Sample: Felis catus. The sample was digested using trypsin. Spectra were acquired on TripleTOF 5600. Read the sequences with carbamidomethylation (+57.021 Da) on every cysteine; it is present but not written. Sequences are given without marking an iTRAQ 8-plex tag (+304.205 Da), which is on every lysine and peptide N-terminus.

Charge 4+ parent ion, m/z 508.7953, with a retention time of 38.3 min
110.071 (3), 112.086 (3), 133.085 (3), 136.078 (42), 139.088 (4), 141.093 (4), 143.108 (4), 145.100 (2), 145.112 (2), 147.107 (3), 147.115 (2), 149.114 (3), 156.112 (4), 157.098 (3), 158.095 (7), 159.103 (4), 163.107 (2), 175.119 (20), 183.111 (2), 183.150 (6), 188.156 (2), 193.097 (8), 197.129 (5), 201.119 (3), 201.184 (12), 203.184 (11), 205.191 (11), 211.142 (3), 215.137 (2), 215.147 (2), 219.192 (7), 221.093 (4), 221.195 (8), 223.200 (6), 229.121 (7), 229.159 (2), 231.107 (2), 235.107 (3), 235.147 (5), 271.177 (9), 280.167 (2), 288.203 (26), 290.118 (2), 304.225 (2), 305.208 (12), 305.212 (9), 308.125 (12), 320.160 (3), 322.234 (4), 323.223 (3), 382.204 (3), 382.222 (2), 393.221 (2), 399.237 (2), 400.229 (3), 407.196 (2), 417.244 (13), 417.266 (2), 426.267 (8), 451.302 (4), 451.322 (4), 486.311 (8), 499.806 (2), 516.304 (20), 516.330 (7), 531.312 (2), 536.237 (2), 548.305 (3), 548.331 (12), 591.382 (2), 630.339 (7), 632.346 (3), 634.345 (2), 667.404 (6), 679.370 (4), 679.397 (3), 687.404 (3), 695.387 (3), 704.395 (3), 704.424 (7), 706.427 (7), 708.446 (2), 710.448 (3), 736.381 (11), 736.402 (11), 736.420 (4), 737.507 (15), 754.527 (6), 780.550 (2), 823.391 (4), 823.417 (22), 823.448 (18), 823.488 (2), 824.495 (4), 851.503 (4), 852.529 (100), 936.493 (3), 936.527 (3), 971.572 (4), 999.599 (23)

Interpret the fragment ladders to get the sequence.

The neutral mass calculated from the precursor m/z 508.7953 and charge 4+ is 2031.152 Da.

The y series is read from the C-terminus and starts from water plus a proton (19.018):
y1 175.119: +156.101 = R
y2 288.203: +113.084 = L/I
y3 417.244: +129.041 = E
y4 516.304: +99.060 = V
y5 679.370: +163.066 = Y
y6 736.402: +57.032 = G
y7 823.417: +87.015 = S
From the final y ion to the whole peptide (MH+): 1208.74 = an unread stretch

With a proton (1.007) as the starting point, the b ladder from the N-terminus reads:
b1 737.507: +736.500 = K(+304.21) with the terminal +304.21
b2 852.529: +115.022 = D
b3 999.599: +147.070 = F

Across the two ladders, b 999.599 to the complement of y 823.417: 210.15 = a gap that fits L/I + P (order open)

Partial sequence: KDF[gap 210.15]SGYVELR. Each L may be isoleucine.

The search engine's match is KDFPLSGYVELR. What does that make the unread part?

- PL: calculated 210.137, observed 210.15
Calculated mass 2031.161 Da; observed 2031.152 Da.

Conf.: firm
Marked peaks: 112.086 imm. R-NH3 | 136.078 imm. Y | 158.095 y1-NH3 | 175.119 y1 | 211.142 int PL | 271.177 y2-NH3 | 288.203 y2 | 305.212 whole tag | 320.160 int GYV | 399.237 y3-H2O | 417.244 y3 | 516.304 y4 | 679.370 y5 | 736.402 y6 | 737.507 b1 | 823.417 y7 | 852.529 b2 | 936.527 y8 | 999.599 b3